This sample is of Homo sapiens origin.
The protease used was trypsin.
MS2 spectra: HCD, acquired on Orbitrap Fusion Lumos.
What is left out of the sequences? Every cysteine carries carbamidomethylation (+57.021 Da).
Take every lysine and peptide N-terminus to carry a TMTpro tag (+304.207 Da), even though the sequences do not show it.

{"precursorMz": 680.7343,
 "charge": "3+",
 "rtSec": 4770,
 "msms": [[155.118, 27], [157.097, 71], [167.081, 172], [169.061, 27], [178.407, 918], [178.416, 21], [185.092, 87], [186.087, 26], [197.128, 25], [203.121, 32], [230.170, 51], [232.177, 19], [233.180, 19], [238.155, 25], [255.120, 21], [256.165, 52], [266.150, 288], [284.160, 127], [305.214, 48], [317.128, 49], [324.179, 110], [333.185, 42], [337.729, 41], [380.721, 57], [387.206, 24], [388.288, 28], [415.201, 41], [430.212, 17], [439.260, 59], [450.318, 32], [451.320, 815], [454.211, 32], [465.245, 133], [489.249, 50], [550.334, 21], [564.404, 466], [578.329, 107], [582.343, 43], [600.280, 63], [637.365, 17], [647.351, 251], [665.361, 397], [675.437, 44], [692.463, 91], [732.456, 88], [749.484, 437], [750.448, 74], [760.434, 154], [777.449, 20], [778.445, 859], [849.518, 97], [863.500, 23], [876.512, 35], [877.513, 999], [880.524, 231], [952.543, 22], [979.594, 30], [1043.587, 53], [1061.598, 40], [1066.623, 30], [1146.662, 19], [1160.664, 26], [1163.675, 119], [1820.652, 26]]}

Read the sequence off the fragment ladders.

The precursor ion (m/z 680.7343, charge 3+) has a neutral mass of 2039.181 Da.

The y series is read from the C-terminus and starts from water plus a proton (19.018):
y1 451.320: +432.302 = K(+304.21)
y2 564.404: +113.084 = L/I
y3 692.463: +128.059 = Q
y4 749.484: +57.021 = G
y5 880.524: +131.040 = M
y6 979.594: +99.070 = V
y7 1066.623: +87.029 = S
y8 1163.675: +97.052 = P
The whole peptide (MH+) lies 876.51 above the last y ion, matching residues not identified by this step

Series: b; read from: N-terminus; start: a proton (1.007):
b1 465.245: +464.238 = C(+57.02) with the terminal +304.21
b2 578.329: +113.084 = L/I
b3 665.361: +87.032 = S
b4 778.445: +113.084 = L/I
b5 877.513: +99.068 = V
b7 1061.598: +184.085 = maybe P + S; order not shown
b8 1160.664: +99.066 = V

Spectrum assigned to CLSLVPSVMGQLK (calc. 2039.177 Da). The steps do not tell L from I, so the letters chosen there are not shown by the ladders.

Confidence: 0.99
Fragment matches:
157.097,int. PS-CO
167.081,int. PS-H2O
185.092,int. PS
186.087,int. GQ
197.128,int. VP
266.150,int. VPS-H2O
284.160,int. VPS
305.214,intact tag
317.128,int. MGQ
415.201,int. PSVM
430.212,int. MGQL
451.320,y1+
465.245,b1+
550.334,a2+
564.404,y2+
578.329,b2+
582.343,y8++
600.280,int. PSVMGQ
637.365,a3+
647.351,b3-H2O+
665.361,b3+
675.437,y3-NH3+
692.463,y3+
732.456,y4-NH3+
749.484,y4+
750.448,a4+
760.434,b4-H2O+
778.445,b4+
849.518,a5+
863.500,y5-NH3+
877.513,b5+
880.524,y5+
979.594,y6+
1043.587,b7-H2O+
1061.598,b7+
1066.623,y7+
1160.664,b8+
1163.675,y8+